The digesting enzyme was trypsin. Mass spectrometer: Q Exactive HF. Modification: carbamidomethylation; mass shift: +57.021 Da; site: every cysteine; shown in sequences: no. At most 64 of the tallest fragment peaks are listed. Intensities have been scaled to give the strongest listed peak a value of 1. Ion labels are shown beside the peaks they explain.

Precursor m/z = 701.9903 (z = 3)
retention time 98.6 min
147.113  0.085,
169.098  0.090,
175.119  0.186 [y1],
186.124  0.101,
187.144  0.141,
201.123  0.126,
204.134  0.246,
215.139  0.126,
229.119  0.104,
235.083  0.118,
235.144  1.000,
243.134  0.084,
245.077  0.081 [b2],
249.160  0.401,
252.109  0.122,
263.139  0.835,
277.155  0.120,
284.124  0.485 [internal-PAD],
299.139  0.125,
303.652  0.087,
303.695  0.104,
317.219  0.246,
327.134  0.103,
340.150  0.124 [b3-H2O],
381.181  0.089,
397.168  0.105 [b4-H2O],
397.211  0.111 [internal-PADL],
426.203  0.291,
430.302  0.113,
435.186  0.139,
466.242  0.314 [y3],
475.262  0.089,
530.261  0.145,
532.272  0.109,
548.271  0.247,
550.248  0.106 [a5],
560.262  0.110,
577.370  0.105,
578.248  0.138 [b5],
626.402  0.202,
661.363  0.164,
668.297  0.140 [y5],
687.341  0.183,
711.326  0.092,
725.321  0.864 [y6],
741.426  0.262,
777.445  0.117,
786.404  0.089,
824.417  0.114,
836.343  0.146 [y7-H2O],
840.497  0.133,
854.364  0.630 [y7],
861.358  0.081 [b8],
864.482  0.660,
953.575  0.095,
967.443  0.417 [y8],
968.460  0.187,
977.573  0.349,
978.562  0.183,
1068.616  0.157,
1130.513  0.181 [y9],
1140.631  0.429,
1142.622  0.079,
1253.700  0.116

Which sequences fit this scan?
EDLGYPADLYLEGSDQYR [99%]
Likely also present: VYYISAEFLIGK, 2+, precursor 701.89. Ions: 147.113 y1, 204.134 y2, 263.139 b2, 317.219 y3, 426.203 b3, 430.302 y4, 577.370 y5, 864.482 y8, 977.573 y9, 1140.631 y10